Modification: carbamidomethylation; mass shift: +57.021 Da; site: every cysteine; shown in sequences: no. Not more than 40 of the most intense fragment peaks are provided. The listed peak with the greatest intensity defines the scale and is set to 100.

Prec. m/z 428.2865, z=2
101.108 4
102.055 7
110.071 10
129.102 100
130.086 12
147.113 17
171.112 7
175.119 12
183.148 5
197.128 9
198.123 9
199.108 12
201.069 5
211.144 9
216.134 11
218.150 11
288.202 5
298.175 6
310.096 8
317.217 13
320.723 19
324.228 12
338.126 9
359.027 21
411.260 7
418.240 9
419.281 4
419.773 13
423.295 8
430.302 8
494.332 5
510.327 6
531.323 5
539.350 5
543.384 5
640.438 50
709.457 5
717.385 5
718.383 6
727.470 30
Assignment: KSPLIVAK, probability 99%
Modifications: none
Molecular formula: C40H74N10O10
Intensity explained: 77%
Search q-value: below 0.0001
Protein match: PUA domain-containing protein (AXG93_4762s1070, A0A176W1G2)
Protein's organism: Marchantia polymorpha
Observed mass: 854.558 Da
Residues whose order the peaks leave open: none
Annotation: 101.108 is a1, 129.102 is y1-H2O, 130.086 is y1-NH3, 147.113 is y1, 171.112 is internal VA, 183.148 is internal PL-CO, 198.123 is b2-H2O, 199.108 is b2-NH3, 211.144 is internal PL, 216.134 is b2, 218.150 is y2, 298.175 is internal SPL, 317.217 is y3, 320.723 is y6 2+, 324.228 is internal PLI, 411.260 is internal SPLI, 419.281 is parent-H2O 2+, 419.773 is parent-NH3 2+, 423.295 is internal PLIV, 430.302 is y4, 494.332 is internal PLIVA, 539.350 is b5, 543.384 is y5, 640.438 is y6, 709.457 is b7, 727.470 is y7

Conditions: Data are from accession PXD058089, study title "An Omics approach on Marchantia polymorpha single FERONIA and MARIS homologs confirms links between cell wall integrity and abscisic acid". Organism of origin: Marchantia polymorpha. Thalli with rhizoids ground, urea/DTT extraction, chloroform-methanol precipitation, trypsin digest; pooled library SCX StageTip fractionation; EASY-nLC 1200 C18 nanoLC, Q Exactive Plus, data-dependent Top15 HCD. Sample details: run type: fraction series; material: thallus with rhizoids; pooled conditions: Tak-1, Tak-2, Mpfer-1, Mpmri-1; extract: strong cation exchange fractionation; fraction: SCX fraction 8. The digestion used trypsin. Fragmentation was carried out by HCD, with Q Exactive Plus as the instrument.